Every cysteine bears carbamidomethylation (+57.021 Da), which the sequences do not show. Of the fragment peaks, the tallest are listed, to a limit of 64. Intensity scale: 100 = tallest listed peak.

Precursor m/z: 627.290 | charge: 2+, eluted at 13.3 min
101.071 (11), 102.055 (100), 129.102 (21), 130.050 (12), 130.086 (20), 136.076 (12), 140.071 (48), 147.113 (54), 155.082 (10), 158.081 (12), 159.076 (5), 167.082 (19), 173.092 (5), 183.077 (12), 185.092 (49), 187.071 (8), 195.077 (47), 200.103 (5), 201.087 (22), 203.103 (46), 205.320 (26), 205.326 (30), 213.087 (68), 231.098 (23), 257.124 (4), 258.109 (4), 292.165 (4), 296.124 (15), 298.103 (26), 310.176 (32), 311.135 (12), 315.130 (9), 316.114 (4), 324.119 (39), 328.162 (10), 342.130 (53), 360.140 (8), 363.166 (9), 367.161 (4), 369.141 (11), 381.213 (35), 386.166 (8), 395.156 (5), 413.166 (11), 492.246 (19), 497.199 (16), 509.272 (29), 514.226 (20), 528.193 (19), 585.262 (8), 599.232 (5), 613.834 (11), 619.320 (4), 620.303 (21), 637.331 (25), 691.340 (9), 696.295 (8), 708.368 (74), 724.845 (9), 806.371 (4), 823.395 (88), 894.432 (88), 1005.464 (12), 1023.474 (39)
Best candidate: ETEADAQQAYK
ID confidence: 90%
Mods: none
Theoretical neutral mass: 1252.5572 Da
Matched intensity: 72%
Precursor neutral mass: 1252.565 Da
Labelled peaks:
Imm-Q: 101.071
a(1): 102.055
y(1)-H2O: 129.102
y(1)-NH3: 130.086
Imm-Y: 136.076
y(1): 147.113
int. AD-CO: 159.076
int. EA-CO: 173.092
int. EA-H2O: 183.077
int. AD: 187.071
int. AQ: 200.103
int. EA: 201.087
a(2): 203.103
b(2)-H2O: 213.087
b(2): 231.098
int. QQ: 257.124
int. ADA: 258.109
y(2)-H2O: 292.165
int. EAD-H2O: 298.103
y(2): 310.176
int. DAQ: 315.130
int. EAD: 316.114
int. AQQ: 328.162
b(3)-H2O: 342.130
b(3): 360.140
int. QAY: 363.166
y(3): 381.213
int. ADAQ: 386.166
b(4)-H2O: 413.166
y(4)-NH3: 492.246
y(4): 509.272
b(5)-H2O: 528.193
b(6)-H2O: 599.232
y(5)-NH3: 620.303
y(5): 637.331
y(6)-NH3: 691.340
y(6): 708.368
y(7)-NH3: 806.371
y(7): 823.395
y(8): 894.432
y(9)-H2O: 1005.464
y(9): 1023.474

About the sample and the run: Organism(s): Homo sapiens. Fragmentation = HCD.